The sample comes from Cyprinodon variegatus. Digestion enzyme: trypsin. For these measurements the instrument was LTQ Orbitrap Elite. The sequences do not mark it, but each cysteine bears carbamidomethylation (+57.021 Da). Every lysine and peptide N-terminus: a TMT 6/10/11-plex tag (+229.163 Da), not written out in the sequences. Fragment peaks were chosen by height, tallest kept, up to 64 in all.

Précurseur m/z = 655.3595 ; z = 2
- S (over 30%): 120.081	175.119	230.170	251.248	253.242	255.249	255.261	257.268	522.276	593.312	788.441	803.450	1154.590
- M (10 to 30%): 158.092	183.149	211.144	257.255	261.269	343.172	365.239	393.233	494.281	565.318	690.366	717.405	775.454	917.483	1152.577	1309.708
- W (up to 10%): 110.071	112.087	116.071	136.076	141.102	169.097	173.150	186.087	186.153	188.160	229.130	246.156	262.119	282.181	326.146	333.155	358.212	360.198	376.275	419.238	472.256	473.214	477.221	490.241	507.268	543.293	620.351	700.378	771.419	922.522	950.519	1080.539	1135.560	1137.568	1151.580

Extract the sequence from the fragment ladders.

Precursor m/z 655.3595, charge 2+, neutral mass 1308.704 Da.

y fragments, read from the C-terminus, starting with one water and one proton (19.018):
y1 175.119: +156.101 = R
y2 246.156: +71.037 = A
y3 360.198: +114.042 = N
y4 507.268: +147.070 = F
y5 620.351: +113.083 = L/I
y6 717.405: +97.054 = P
y7 788.441: +71.036 = A
y8 917.483: +129.042 = E
Interval from the last y ion to the full peptide (MH+): 392.23 = Y with the terminal +229.16

b ions read from the N-terminal end; the starting point is a proton (1.007):
b1 393.233: +392.226 = Y with the terminal +229.16
b2 522.276: +129.043 = E
b3 593.312: +71.036 = A
b4 690.366: +97.054 = P
b5 803.450: +113.084 = L/I
b6 950.519: +147.069 = F
Step from the final b ion to the whole peptide (MH+ - H2O): 341.18 = a gap of unknown composition

The match is the peptide YEAPLFNAR. Its calculated mass is 1308.703 Da. The masses do not tell L from I, so that choice is not read from the ladders.

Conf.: almost certain
Fragment matches: 175.119 = y1, 246.156 = y2, 360.198 = y3, 507.268 = y4, 620.351 = y5, 717.405 = y6, 788.441 = y7, 917.483 = y8, 393.233 = b1, 522.276 = b2, 593.312 = b3, 690.366 = b4, 803.450 = b5, 950.519 = b6, 158.092 = y1-NH3, 229.130 = y2-NH3, 343.172 = y3-NH3, 490.241 = y4-NH3, 700.378 = y6-NH3, 771.419 = y7-NH3, 365.239 = a1, 494.281 = a2, 565.318 = a3, 775.454 = a5, 922.522 = a6, 1309.708 = p, 282.181 = int. APL, 333.155 = int. FNA, 358.212 = int. PLF, 472.256 = int. PLFN, 543.293 = int. PLFNA, 112.087 = imm(R-NH3), 120.081 = imm(F), 136.076 = imm(Y), 230.170 = tag ion